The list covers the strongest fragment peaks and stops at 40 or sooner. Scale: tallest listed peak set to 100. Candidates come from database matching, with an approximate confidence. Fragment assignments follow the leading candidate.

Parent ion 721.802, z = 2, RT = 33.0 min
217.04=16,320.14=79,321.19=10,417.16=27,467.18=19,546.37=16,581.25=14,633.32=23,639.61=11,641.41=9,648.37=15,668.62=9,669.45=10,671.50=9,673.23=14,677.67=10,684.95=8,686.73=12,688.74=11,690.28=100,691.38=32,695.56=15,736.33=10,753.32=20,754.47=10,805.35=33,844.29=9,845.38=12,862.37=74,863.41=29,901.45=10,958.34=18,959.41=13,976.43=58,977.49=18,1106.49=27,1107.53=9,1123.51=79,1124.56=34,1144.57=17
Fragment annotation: y3 at 417.16; y4 at 546.37; y5 at 633.32; y6 at 690.28; y7 at 805.35; y8 at 862.37; y9 at 976.43; y10 at 1123.51; y11++ at 648.37; b2 at 320.14; b3 at 467.18; b4 at 581.25; b6 at 753.32; y8-NH3 at 845.38; y10-NH3 at 1106.49; b6-NH3 at 736.33; y6 13C at 691.38; b6 13C at 754.47; y8 13C at 863.41; y9 13C at 977.49; y10-NH3 13C at 1107.53; y10 13C at 1124.56
Suggested sequence: FD[+57.0215]FNGDGSENQR
Reliability: high
PTMs: carbamidomethylation on D2
Protein match: SPRY domain-containing SOCS box protein (S5RAK9)
Position in protein: 20-31
Stretches of unproven order: N10-R12

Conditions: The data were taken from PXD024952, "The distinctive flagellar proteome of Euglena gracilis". The sample was prepared from Euglena gracilis. Recorded for this sample: strain: Z1; medium: Hutner's medium; material: flagellar fraction. The protease used was trypsin. How were the spectra acquired? On LTQ Orbitrap Velos, using CID. Fragment tolerance: 0.5 m/z.